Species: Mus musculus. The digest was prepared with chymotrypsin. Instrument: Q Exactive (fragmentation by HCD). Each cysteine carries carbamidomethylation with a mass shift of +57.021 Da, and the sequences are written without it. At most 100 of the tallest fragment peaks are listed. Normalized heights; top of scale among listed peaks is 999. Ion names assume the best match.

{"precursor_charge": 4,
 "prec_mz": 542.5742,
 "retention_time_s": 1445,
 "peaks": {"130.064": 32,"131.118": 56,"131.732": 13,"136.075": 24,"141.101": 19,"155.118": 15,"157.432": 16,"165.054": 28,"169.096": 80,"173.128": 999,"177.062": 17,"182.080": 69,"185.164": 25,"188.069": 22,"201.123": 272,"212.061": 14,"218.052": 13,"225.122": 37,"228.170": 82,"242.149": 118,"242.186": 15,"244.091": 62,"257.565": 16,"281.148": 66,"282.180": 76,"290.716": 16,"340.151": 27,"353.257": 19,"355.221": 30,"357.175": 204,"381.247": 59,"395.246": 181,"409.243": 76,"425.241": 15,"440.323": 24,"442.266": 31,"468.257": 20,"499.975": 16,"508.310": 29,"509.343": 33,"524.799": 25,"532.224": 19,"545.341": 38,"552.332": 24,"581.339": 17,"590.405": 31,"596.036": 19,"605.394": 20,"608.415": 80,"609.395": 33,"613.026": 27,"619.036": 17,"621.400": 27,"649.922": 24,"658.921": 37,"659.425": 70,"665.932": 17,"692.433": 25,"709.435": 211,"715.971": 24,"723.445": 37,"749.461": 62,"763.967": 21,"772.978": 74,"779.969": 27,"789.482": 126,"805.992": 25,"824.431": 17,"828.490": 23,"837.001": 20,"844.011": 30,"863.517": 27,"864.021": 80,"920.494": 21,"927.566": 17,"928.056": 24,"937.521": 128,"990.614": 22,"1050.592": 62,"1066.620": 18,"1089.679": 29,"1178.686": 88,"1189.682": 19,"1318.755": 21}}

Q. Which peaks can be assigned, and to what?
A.
182.080,y1 +Y
281.148,y2 +V
409.243,y3 +K
508.310,y4 +V
621.400,y5 +I
692.433,y6 +A
789.482,y7 +P
395.246,y7²⁺
749.461,y13²⁺
499.975,y13³⁺
805.992,y14²⁺ +I
863.517,y15²⁺ +D
201.123,b2 +TV
442.266,b4 +LQ
425.241,b4-NH3
173.128,a2
141.101,int. PA-CO
169.096,int. PA
228.170,int. VK
242.149,int. LQ
242.186,int. LK
244.091,int. QD
282.180,int. PAI
357.175,int. LQD
381.247,int. PAIV
440.323,int. IVKV
468.257,int. PVRD
509.343,int. PAIVK
581.339,int. PVRDL
608.415,int. PAIVKV
709.435,int. PVRDLK
136.075,imm. Y

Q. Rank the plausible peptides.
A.
1) TVLQDIPVRDLKPAIVKVY, 99%